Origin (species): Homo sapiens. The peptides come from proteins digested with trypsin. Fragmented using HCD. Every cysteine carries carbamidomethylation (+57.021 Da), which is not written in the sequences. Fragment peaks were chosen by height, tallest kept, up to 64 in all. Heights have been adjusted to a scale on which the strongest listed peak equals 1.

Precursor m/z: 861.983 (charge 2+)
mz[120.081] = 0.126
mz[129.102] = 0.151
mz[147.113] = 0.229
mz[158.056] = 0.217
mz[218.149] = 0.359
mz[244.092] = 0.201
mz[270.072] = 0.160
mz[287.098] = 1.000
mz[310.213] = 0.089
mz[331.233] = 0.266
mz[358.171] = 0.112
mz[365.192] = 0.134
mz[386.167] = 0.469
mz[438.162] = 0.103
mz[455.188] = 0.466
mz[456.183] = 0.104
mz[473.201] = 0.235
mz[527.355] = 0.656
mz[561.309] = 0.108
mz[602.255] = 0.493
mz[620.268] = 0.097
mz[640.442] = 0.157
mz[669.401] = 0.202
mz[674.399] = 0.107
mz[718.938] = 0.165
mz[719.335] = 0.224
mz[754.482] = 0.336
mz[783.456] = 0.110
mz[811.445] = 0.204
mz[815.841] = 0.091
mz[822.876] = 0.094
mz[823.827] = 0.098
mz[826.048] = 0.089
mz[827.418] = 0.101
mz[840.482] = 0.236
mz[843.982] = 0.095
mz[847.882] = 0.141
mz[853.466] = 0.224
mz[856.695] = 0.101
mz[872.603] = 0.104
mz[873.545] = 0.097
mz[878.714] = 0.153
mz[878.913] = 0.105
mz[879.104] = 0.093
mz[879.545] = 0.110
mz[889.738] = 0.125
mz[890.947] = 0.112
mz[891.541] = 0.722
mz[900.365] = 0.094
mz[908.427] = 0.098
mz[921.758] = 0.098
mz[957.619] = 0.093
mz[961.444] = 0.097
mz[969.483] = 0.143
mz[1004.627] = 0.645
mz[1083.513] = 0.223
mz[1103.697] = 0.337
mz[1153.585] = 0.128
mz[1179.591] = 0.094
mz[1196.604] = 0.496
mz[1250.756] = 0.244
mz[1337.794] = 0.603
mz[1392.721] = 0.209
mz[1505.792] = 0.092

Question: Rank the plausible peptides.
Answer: (+43.01)-NEVSFVIHNLPVLAK (very high)

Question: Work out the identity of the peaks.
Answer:
* 147.113 = y1
* 218.149 = y2
* 331.233 = y3
* 527.355 = y5
* 640.442 = y6
* 754.482 = y7
* 891.541 = y8
* 1004.627 = y9
* 1103.697 = y10
* 1250.756 = y11
* 1337.794 = y12
* 669.401 = y12 2+
* 718.938 = y13 2+
* 783.456 = y14 2+
* 158.056 = b1
* 287.098 = b2
* 386.167 = b3
* 473.201 = b4
* 620.268 = b5
* 719.335 = b6
* 969.483 = b8
* 1083.513 = b9
* 1196.604 = b10
* 1392.721 = b12
* 129.102 = y1-H2O
* 270.072 = b2-NH3
* 455.188 = b4-H2O
* 602.255 = b5-H2O
* 1179.591 = b10-NH3
* 358.171 = a3
* 853.466 = p-NH3 2+
* 310.213 = internal-LPV
* 365.192 = internal-IHN
* 120.081 = imm(F)

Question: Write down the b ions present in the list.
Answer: b1, b2, b3, b4, b5, b6, b8, b9, b10 and b12.

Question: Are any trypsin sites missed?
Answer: Zero missed sites.

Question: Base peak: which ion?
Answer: The ion b2 accounts for m/z 287.098: the first 2 residues (NE), charge 1+.

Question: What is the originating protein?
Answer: Selenide, water dikinase 1 (SEPHS1, P49903), residues 284 to 298.